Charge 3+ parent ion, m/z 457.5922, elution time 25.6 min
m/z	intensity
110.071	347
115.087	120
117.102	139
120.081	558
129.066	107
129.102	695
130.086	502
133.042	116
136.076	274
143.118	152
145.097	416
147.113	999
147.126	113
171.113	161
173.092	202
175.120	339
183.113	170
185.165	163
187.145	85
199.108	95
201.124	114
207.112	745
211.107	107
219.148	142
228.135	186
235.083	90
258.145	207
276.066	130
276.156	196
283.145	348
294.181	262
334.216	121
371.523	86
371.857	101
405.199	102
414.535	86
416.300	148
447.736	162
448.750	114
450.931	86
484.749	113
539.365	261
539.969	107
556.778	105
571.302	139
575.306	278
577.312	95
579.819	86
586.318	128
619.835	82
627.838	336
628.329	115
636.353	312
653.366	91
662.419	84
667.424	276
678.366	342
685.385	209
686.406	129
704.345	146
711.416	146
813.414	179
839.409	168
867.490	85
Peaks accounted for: 147.113: y1 +K, 276.156: y2 +E, 405.199: y3 +E, 575.306: y5 +GL, 704.345: y6 +E, 579.819: y10(2+), 636.353: y11(2+) +L, 539.365: b5, 667.424: b6 +Q, 334.216: b6(2+), 129.102: y1-H2O, 130.086: y1-NH3, 258.145: y2-H2O, 571.302: y10-NH3(2+), 627.838: y11-NH3(2+), 185.165: a2
Proposed sequence: VLRVAQEGLEEK
Probability correct: 0.99
Chemical formula: C59H103N17O20
Calculated monoisotopic mass: 1369.7565 Da
Intensity explained: 36%
Bonds covered: 8 of 11
From protein: Nesprin-1 (Syne1, Q6ZWR6)
Protein positions: 942-953
Protein's organism: Mus musculus
Precursor neutral mass: 1369.755 Da
Residues whose order the peaks leave open: R3-A5, G8-L9

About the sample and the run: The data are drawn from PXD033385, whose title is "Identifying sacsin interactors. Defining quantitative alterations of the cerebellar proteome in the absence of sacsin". Species in the dataset: Homo sapiens and Mus musculus. The sample: strain: C57BL/6; material: cerebellum; genotype: wild type; extract: whole tissue lysate (8 M urea); method: Orbitrap Exploris 480. Protein cleavage by trypsin. MS/MS fragmentation: HCD.